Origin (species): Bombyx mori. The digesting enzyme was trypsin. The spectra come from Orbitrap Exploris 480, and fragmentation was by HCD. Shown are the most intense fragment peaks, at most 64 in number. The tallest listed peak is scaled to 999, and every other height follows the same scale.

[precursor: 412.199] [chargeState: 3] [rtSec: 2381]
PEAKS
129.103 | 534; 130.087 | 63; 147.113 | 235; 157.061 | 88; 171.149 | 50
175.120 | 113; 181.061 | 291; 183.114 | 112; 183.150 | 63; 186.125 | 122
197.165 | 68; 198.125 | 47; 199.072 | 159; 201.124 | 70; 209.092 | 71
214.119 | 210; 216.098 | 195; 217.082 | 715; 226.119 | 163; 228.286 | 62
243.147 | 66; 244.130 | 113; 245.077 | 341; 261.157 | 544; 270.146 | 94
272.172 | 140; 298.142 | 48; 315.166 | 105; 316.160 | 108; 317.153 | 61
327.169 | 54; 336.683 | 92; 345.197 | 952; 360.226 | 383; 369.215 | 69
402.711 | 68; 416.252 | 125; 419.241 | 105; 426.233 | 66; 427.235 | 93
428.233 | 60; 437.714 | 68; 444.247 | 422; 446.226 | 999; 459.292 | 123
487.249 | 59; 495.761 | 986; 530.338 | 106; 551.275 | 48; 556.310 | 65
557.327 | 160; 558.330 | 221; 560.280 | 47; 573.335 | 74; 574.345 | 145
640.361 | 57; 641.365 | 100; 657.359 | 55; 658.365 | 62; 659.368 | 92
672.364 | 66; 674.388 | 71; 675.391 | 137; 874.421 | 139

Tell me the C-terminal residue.
Arginine (R).

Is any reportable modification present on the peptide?
The answer is no.

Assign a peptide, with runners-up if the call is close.
DEVSDNRFPR
Estimated confidence: 0.99
Could also be: none close

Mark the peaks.
446.226 [y7++], 495.761 [y8++], 345.197 [y5++], 217.082 [a2], 245.077 [b2], 272.172 [y2], 874.421 [y7-NH3], 175.120 [y1], 419.241 [y3], 336.683 [y5-NH3++], 402.711 [y6++], 437.714 [y7-NH3++], 672.364 [y5-NH3], 487.249 [y8-NH3++], 551.275 [y9-H2O++], 560.280 [y9++]
Apparently also in the isolation window: KSEVITNVVNK/3 at m/z 410.91, with 147.113 [y1], 261.157 [y2], 360.226 [y3], 444.247 [b4], 459.292 [y4], 557.327 [b5], 573.335 [y5], 674.388 [y6]